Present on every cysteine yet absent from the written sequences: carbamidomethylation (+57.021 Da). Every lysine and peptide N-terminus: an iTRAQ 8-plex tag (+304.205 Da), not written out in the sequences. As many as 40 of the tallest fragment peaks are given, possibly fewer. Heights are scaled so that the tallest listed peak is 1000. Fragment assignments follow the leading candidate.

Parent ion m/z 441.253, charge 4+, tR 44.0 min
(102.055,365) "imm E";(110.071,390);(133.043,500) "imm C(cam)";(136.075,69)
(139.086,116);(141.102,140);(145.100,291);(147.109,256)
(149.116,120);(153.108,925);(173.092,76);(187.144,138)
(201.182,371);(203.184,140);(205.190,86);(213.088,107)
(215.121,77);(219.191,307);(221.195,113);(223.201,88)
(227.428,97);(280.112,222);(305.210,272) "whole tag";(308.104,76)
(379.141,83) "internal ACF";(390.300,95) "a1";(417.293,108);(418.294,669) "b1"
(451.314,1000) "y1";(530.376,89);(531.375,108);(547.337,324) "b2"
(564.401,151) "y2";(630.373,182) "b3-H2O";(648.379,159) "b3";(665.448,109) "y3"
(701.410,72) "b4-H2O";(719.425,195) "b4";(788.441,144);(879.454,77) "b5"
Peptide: IETACFATIK
Certainty: 0.99
Modifications: only the fixed ones
Chemical formula: C65[13C]14H132N18[15N]2O22S
Theoretical neutral mass: 1760.9956 Da
Intensity explained: 48%
Bonds covered: 8 of 9
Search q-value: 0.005

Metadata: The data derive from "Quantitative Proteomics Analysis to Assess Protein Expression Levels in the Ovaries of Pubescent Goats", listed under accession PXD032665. Species sampled: Capra hircus. Experimental condition: strain: Anhui white goat; material: ovary; itraq mix: prepubertal and pubertal ovaries. Proteolysis: trypsin. The peptides were measured on Q Exactive HF.